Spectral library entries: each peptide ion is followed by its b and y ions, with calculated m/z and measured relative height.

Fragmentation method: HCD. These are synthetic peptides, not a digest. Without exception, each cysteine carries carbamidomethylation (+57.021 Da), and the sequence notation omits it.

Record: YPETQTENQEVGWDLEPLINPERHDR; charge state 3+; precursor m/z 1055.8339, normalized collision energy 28
175.1190; 69 = y1
261.1234; 43 = b2
292.1566; 13 = y4^2
390.1660; 47 = b3
405.2043; 14 = y6^2
427.2048; 4 = y3
462.2257; 29 = y7^2
491.2137; 20 = b4
518.7678; 11 = y8^2
619.2722; 25 = b5
623.8362; 100 = y10^2
688.3575; 14 = y11^2
720.3199; 8 = b6
744.8995; 60 = y12^2
802.4130; 24 = y13^2
849.3625; 12 = b7
895.4526; 10 = y14^2
923.9634; 49 = y15^2
973.4976; 33 = y16^2
1038.0189; 30 = y17^2
1091.4640; 6 = b9
1102.0482; 13 = y18^2
1159.0696; 30 = y19^2
1220.5066; 8 = b10
1223.5909; 31 = y20^2
1274.1147; 48 = y21^2
1319.5750; 6 = b11
1338.1440; 18 = y22^2
1388.6678; 31 = y23^2
1453.1892; 22 = y24^2
1501.7156; 8 = y25^2
1677.7028; 5 = b14

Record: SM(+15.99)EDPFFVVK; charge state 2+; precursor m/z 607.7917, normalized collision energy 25
147.1128; 28 = y1
235.0747; 64 = b2
246.1812; 48 = y2
345.2496; 21 = y3
364.1173; 17 = b3
368.7232; 2 = y6^2
479.1442; 29 = b4
492.3181; 12 = y4
564.2757; 11 = y9^2
576.1970; 1 = b5
639.3865; 3 = y5
723.2654; 4 = b6
736.4392; 100 = y6
851.4662; 31 = y7
870.3339; 16 = b7
969.4022; 23 = b8
980.5088; 86 = y8
1068.4707; 6 = b9

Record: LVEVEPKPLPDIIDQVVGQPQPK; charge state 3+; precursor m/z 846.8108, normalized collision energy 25
147.1128; 5 = y1
213.1598; 18 = b2
244.1656; 29 = y2
342.2024; 22 = b3
441.2708; 8 = b4
469.2769; 47 = y4
490.7798; 7 = y9^2
570.3134; 18 = b5
597.3355; 12 = y5
609.3425; 11 = b11^2
654.3569; 57 = y6
665.8845; 28 = b12^2
722.4265; 14 = b13^2
753.4254; 100 = y7
779.9400; 21 = b14^2
843.9693; 31 = b15^2
852.4938; 28 = y8
872.4856; 8 = y16^2
893.5035; 39 = b16^2
980.5524; 12 = y9
985.0595; 15 = y18^2
1005.5979; 8 = b9
1035.5778; 9 = b19^2
1049.5808; 8 = y19^2
1095.5793; 28 = y10
1099.1150; 7 = y20^2
1163.6362; 8 = y21^2
1217.6776; 13 = b11
1330.7617; 25 = b12
1443.8457; 6 = b13
1558.8727; 8 = b14

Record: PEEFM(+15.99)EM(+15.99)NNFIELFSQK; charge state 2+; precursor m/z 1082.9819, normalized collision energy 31
147.1128; 26 = y1
227.1026; 43 = b2
275.1714; 17 = y2
356.1452; 61 = b3
362.2034; 100 = y3
503.2137; 27 = b4
509.2718; 64 = y4
622.3559; 46 = y5
650.2490; 12 = b5
751.3985; 46 = y6
779.2916; 13 = b6
864.4825; 20 = y7
1011.5510; 9 = y8
1239.6368; 18 = y10

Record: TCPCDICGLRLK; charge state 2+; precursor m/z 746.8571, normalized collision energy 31
147.1128; 1 = y1
260.1969; 1 = y2
262.0856; 23 = b2
416.2980; 4 = y3
567.7916; 7 = y9^2
586.4035; 6 = y5
616.3179; 100 = y10^2
696.3333; 12 = y11^2
746.4341; 31 = y6
859.5182; 15 = y7
974.5452; 13 = y8
1134.5758; 11 = y9
1231.6285; 83 = y10